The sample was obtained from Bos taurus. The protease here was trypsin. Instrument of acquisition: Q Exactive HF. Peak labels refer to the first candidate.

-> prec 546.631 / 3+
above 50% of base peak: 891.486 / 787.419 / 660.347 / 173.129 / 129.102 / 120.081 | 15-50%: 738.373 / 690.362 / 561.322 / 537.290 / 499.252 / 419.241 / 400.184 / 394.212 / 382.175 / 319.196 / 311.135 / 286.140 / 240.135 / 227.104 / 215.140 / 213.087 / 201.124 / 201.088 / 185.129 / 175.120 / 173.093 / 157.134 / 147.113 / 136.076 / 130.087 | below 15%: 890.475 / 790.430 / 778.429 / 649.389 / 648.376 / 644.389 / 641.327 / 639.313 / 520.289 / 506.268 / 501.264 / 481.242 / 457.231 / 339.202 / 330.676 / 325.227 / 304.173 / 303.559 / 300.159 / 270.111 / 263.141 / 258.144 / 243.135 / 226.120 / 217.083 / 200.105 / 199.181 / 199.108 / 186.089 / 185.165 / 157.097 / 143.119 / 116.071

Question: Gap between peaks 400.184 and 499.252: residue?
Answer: It works out to 99.068, which fits valine (V) (residue mass 99.068).

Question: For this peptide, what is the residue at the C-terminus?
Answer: The residue is lysine (K).

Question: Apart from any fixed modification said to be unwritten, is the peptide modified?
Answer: No, nothing to report.

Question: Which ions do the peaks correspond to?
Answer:
mz,ion
787.419,y7
129.102,y1-H2O
394.212,y7++
147.113,y1
499.252,b5
130.087,y1-NH3
201.088,b2
240.135,int. PAA
173.093,a2
311.135,b3-H2O
738.373,b8
400.184,b4
561.322,y5
319.196,y3
690.362,y6
382.175,b4-H2O
481.242,b5-H2O
339.202,int. AVPA
116.071,y2-NH3++

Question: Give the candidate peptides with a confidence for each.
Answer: EAQAVPAALPELEATK, very high

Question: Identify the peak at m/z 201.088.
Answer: m/z 201.088 corresponds to b2, i.e. the first 2 residues (EA), charge 1+.

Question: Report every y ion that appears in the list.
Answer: y1, y3, y5, y6 and y7.

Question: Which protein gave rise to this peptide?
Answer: Plectin (PLEC, A0A3Q1MRS3), residues 1281 to 1296.